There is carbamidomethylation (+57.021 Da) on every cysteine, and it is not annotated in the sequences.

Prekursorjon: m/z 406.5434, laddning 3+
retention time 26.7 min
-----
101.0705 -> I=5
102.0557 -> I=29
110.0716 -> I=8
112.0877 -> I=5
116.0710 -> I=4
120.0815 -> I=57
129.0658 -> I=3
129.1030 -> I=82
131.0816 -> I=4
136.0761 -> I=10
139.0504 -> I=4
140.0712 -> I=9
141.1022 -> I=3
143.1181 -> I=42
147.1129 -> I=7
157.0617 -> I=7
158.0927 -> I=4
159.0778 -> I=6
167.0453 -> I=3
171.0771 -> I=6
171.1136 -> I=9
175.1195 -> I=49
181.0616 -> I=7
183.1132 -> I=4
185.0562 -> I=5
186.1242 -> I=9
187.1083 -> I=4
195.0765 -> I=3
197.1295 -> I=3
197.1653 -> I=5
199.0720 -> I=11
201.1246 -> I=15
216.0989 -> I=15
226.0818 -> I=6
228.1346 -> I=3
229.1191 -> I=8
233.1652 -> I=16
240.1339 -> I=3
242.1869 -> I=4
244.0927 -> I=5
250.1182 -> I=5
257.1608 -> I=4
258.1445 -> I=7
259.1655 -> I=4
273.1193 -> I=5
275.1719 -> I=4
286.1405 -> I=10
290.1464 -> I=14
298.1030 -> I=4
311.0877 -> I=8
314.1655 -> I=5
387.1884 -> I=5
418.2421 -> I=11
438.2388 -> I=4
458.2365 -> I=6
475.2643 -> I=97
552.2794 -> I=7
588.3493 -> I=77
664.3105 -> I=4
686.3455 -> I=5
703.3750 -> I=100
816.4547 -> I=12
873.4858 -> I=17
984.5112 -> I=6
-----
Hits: {"NETGIDLGKDR": "very strong"}
Modifications: none | Formula: C49H84N16O20 | Theoretical neutral mass: 1216.6048 Da | Error: +2.9 ppm | Share of listed intensity explained: 63% | Bonds covered: 9 of 10 | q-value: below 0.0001 | Residues the ladder does not order: N1-E2
Interpreted peaks:
- 102.0557: E immonium
- 112.0877: R-NH3 immonium
- 131.0816: int. TG-CO
- 143.1181: int. GI-CO
- 158.0927: y1-NH3
- 159.0778: int. TG
- 171.1136: int. GI
- 175.1195: y1
- 186.1242: int. GK
- 201.1246: int. ID-CO
- 216.0989: a2
- 226.0818: b2-H2O
- 229.1191: int. ID
- 244.0927: b2
- 273.1193: y2-NH3
- 286.1405: int. GID
- 290.1464: y2
- 387.1884: int. TGID
- 418.2421: y3
- 458.2365: y4-NH3
- 475.2643: y4
- 588.3493: y5
- 686.3455: y6-NH3
- 703.3750: y6
- 816.4547: y7
- 873.4858: y8

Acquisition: Proteins were subjected to digestion with trypsin. The peptides were measured on Q Exactive.